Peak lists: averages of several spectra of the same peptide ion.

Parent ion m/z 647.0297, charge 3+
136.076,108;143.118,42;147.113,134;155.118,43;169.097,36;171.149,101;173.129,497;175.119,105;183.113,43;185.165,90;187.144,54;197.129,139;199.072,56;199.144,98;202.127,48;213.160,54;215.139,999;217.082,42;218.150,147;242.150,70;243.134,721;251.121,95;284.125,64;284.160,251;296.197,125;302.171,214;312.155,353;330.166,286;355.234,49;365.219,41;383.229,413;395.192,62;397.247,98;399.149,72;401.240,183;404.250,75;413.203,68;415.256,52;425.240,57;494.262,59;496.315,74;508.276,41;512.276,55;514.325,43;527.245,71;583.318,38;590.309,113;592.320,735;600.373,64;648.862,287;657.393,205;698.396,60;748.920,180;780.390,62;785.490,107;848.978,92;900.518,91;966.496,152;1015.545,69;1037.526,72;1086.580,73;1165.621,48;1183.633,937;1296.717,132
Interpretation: LESITVLPADDKGPVSVAK
How sure: firm, 99%
Modified residues: none
Intensity explained: 76%
Backbone bonds with an ion: 15 of 18
Order not fixed by the main ion series: L1-E2, P14-V15, S16-V17
Peak assignments:
147.113	y1
169.097	internal PA
185.165	internal VL-CO
197.129	internal PV
199.072	internal ES-H2O
213.160	internal VL
215.139	a2
217.082	internal ES
218.150	y2
243.134	b2
284.125	internal PAD
284.160	internal PVS
302.171	a3
312.155	b3-H2O
330.166	b3
383.229	internal PVSV
399.149	internal PADD
401.240	internal SITV
404.250	y4
425.240	b4-H2O
508.276	y10^2
527.245	internal PADDK
583.318	y12-H2O^2
592.320	y12^2
600.373	y6
648.862	y13^2
657.393	y7
698.396	y14^2
748.920	y15^2
785.490	y8
848.978	y17^2
900.518	y9
1015.545	y10
1086.580	y11
1165.621	y12-H2O
1183.633	y12
1296.717	y13

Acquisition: The biological source of the sample is Escherichia coli. Fragmentation was done with HCD.